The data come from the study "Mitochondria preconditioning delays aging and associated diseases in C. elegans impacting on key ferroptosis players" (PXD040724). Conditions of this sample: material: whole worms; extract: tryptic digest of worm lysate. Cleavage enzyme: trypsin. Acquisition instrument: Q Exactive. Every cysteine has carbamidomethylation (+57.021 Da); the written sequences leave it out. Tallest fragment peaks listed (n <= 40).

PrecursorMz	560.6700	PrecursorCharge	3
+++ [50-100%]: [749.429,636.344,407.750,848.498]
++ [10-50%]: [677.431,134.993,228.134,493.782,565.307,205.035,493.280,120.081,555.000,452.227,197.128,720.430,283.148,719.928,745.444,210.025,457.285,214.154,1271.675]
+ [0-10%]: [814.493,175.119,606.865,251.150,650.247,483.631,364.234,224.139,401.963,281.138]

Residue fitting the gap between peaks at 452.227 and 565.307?
The peaks are 113.080 apart, matching leucine or isoleucine (L/I) with residue mass 113.084.

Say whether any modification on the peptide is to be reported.
No, none.

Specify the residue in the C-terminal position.
Arginine (R).

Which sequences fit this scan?
QLLNILHVIALYNR, 99%

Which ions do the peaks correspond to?
175.119 [y1] | 214.154 [a2] | 224.139 [b2-H2O] | 228.134 [internal-LN] | 251.150 [internal-LH] | 364.234 [internal-ILH] | 407.750 [b7-H2O²⁺] | 452.227 [y3] | 457.285 [b8-H2O²⁺] | 493.280 [y8²⁺] | 565.307 [y4] | 636.344 [y5] | 677.431 [b6-H2O] | 719.928 [y12²⁺] | 720.430 [y12²⁺+i] | 749.429 [y6] | 814.493 [b7-H2O] | 848.498 [y7]

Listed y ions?
y1, y3, y4, y5, y6, y7, y8 and y12.

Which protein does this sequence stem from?
Alpha-1,4 glucan phosphorylase (pygl-1, Q9N5U1), residues 614 to 627.